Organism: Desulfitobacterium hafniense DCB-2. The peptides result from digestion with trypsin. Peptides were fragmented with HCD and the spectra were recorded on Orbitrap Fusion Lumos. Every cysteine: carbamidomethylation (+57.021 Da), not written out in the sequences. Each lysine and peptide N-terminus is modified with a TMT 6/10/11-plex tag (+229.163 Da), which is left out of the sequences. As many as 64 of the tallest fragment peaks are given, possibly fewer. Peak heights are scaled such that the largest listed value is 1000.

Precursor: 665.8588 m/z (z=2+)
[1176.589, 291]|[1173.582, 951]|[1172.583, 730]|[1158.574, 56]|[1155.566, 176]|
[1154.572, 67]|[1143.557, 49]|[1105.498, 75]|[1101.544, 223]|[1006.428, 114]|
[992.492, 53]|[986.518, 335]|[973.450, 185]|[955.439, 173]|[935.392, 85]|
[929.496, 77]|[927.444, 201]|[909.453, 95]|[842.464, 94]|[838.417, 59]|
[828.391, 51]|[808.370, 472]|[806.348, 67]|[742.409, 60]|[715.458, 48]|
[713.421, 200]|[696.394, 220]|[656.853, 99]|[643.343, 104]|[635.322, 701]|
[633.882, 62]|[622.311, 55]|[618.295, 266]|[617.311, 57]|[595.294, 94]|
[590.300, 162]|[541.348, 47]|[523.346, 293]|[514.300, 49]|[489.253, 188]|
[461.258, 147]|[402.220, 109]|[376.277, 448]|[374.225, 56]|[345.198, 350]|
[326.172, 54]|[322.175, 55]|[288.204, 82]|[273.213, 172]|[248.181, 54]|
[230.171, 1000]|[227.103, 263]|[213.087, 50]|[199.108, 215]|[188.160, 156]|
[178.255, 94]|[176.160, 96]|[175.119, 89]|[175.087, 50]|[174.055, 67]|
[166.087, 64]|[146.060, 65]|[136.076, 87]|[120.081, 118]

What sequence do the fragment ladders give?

At charge 2+, a precursor m/z of 665.8588 gives a neutral mass of 1329.703 Da.

Stepping through the y ions from the C-terminus, beginning from water plus a proton (19.018):
y1 376.277: +357.259 = K(+229.16)
y2 523.346: +147.069 = F
y3 713.421: +190.075 = W(+3.99)
y4 842.464: +129.043 = E
y5 929.496: +87.032 = S
y6 986.518: +57.022 = G
Delta (MH+ - last y): 344.19 = D with the terminal +229.16

Stepping through the b ions from the N-terminus, beginning from a proton (1.007):
b1 345.198: +344.191 = D with the terminal +229.16
b2 402.220: +57.022 = G
b3 489.253: +87.033 = S
b4 618.295: +129.042 = E
b5 808.370: +190.075 = W(+3.99)
b6 955.439: +147.069 = F
Last b ion to whole peptide (MH+, less water): 357.26 = K(+229.16)

Spectrum assigned to DGSEW(+3.99)FK (calc. 1329.697 Da).

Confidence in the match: highly likely
Annotated peaks:
m/z 120.081: F immonium
m/z 230.171: intact tag
m/z 345.198: b1
m/z 374.225: a2
m/z 376.277: y1
m/z 402.220: b2
m/z 461.258: a3
m/z 489.253: b3
m/z 523.346: y2
m/z 590.300: a4
m/z 618.295: b4
m/z 656.853: parent-H2O(2+)
m/z 696.394: y3-NH3
m/z 713.421: y3
m/z 808.370: b5
m/z 842.464: y4
m/z 927.444: a6
m/z 929.496: y5
m/z 955.439: b6
m/z 986.518: y6